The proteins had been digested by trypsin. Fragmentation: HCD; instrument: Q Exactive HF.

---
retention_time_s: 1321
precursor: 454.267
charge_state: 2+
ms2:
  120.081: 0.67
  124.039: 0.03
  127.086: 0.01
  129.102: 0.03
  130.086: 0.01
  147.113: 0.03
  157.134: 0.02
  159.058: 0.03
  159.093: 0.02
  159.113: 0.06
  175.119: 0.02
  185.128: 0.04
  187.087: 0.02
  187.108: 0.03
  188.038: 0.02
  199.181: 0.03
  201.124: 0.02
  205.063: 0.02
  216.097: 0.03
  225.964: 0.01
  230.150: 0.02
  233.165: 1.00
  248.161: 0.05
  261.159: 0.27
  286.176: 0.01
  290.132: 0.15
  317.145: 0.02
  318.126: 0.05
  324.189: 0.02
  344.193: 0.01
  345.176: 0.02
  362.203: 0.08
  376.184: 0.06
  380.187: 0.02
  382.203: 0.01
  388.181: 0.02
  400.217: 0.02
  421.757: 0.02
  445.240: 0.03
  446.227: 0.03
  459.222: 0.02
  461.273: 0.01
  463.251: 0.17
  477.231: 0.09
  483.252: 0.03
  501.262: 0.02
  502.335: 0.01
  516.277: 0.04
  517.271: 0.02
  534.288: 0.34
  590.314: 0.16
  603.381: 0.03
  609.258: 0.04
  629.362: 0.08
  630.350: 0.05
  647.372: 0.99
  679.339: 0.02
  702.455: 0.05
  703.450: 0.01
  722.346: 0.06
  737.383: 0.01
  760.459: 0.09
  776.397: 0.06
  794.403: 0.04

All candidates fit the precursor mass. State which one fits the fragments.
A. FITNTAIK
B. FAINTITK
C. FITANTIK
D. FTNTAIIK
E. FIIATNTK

E; FIIATNTK.

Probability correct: 0.99
Interpreted peaks: 120.081 -> immonium F; 129.102 -> y1-H2O+; 130.086 -> y1-NH3+; 147.113 -> y1+; 157.134 -> internal-IA-CO; 185.128 -> internal-IA; 216.097 -> internal-TN; 230.150 -> y2-H2O+; 233.165 -> a2+; 248.161 -> y2+; 261.159 -> b2+; 286.176 -> internal-IAT; 317.145 -> internal-TNT; 324.189 -> y6++; 344.193 -> y3-H2O+; 345.176 -> y3-NH3+; 362.203 -> y3+; 388.181 -> internal-ATNT; 400.217 -> internal-IATN; 445.240 -> y4-H2O+; 446.227 -> y4-NH3+; 463.251 -> y4+; 516.277 -> y5-H2O+; 534.288 -> y5+; 629.362 -> y6-H2O+; 630.350 -> y6-NH3+; 647.372 -> y6+; 760.459 -> y7+